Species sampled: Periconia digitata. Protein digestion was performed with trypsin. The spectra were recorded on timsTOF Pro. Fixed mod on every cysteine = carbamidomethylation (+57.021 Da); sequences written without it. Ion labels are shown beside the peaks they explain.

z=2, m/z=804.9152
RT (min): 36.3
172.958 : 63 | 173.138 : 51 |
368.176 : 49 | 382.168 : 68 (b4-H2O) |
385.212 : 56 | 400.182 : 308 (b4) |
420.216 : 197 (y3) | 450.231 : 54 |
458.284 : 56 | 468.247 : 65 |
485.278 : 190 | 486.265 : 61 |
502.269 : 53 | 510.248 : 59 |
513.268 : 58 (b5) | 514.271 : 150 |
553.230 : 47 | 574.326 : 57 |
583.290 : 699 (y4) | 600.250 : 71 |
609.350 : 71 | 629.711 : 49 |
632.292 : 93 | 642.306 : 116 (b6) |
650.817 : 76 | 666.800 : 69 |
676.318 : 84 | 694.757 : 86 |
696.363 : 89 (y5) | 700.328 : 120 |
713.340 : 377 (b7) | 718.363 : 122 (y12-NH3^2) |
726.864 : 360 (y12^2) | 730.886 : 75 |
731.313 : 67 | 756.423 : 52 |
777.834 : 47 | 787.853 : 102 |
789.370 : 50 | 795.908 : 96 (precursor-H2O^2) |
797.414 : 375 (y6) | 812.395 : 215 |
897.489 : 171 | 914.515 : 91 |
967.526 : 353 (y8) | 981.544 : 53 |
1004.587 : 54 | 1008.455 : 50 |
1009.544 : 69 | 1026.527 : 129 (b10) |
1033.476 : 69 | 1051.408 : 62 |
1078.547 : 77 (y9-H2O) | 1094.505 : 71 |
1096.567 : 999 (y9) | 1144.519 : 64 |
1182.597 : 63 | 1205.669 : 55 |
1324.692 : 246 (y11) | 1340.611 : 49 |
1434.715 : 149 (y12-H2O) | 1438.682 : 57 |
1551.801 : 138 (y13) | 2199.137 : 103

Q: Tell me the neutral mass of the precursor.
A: Using (m/z − 1.00728) × 2, the mass is 1607.816 Da.

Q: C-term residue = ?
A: Lysine, symbol K.

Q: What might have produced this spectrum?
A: GVQDIEAVTIYWSK
Certainty: very high, 99%